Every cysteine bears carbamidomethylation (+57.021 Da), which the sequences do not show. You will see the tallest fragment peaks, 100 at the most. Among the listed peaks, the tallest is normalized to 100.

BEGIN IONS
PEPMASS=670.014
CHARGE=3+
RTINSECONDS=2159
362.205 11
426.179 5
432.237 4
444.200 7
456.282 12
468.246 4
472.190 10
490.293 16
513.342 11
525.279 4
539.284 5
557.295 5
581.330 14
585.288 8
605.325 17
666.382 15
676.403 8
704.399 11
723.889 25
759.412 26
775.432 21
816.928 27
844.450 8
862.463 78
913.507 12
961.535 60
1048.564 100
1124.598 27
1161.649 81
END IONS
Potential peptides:
1. FDIDAN[+0.9840]GILSVSAVDKGTGK - confident
Mods: deamidation on N6
Formula: C87H142N22O32
Calculated mass: 2007.0161 Da
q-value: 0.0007
Ions assigned:
362.205: y4+
605.325: y6+
704.399: y7+
775.432: y8+
862.463: y9+
961.535: y10+
1048.564: y11+
1161.649: y12+
581.330: y12++
666.382: y14++
723.889: y15++
759.412: y16++
816.928: y17++
844.450: y9-H2O+

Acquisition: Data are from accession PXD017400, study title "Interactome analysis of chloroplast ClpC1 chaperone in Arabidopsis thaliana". Sample from Arabidopsis thaliana. Sample conditions: material: rosette leaf, StrepTactin affinity eluate. Enzyme used for proteolysis: trypsin. Measured on Q Exactive.